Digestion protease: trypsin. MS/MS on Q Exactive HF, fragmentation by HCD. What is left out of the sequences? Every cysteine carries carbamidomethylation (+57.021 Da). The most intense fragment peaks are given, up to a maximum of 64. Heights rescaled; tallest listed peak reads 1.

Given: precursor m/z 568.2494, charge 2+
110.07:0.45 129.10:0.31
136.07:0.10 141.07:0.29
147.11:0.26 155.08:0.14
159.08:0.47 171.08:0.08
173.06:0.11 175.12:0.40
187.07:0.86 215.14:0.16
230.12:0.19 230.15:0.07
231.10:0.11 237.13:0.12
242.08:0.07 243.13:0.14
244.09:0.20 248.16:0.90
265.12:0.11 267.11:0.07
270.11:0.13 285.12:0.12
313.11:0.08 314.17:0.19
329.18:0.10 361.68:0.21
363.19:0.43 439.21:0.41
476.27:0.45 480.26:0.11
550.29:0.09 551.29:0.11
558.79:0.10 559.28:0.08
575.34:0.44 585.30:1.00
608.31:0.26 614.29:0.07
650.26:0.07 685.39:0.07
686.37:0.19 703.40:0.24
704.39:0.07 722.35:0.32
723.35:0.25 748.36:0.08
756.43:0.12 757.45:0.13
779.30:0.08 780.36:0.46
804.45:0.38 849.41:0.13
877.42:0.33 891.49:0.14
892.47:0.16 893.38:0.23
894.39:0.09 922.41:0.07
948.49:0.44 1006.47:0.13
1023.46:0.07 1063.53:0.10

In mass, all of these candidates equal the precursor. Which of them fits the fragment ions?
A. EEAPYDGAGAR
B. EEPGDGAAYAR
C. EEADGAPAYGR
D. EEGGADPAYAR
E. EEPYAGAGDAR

Final answer: B, EEPGDGAAYAR.

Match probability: 0.90
Assignments: {"136.07": "Imm-Y", "175.12": "y1", "231.10": "a2", "439.21": "y9(2+)", "480.26": "y4", "551.29": "y5", "608.31": "y6", "723.35": "y7", "780.36": "y8", "877.42": "y9", "1006.47": "y10"}